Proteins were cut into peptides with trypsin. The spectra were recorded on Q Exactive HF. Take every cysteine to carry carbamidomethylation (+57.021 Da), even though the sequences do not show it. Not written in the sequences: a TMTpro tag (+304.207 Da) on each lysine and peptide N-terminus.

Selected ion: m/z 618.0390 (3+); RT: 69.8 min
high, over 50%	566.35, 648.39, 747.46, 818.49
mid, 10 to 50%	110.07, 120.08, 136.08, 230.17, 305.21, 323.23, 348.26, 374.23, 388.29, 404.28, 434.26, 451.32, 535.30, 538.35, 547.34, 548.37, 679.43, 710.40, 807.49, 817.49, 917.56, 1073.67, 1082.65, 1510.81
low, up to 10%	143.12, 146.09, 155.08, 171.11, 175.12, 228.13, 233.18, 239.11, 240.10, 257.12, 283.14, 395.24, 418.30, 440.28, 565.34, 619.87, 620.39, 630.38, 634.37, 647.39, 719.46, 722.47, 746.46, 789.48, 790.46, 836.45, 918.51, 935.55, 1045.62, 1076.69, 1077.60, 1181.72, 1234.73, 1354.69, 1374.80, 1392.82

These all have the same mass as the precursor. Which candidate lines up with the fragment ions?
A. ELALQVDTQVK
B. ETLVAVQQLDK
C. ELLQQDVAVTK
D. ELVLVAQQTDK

Final answer: B, ETLVAVQQLDK. Matched b and y fragment ions: 4 for A, 12 for B, 4 for C and 4 for D.

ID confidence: 0.99
Marked peaks: 451.32 y1, 566.35 y2, 679.43 y3, 807.49 y4, 935.55 y5, 434.26 b1, 535.30 b2, 648.39 b3, 747.46 b4, 818.49 b5, 917.56 b6, 1045.62 b7, 789.48 y4-H2O, 790.46 y4-NH3, 395.24 y4-H2O^2, 918.51 y5-NH3, 630.38 b3-H2O, 620.39 a3, 719.46 a4, 143.12 int(VA-CO), 171.11 int(VA), 228.13 int(VQ), 257.12 int(QQ), 305.21 cleaved tag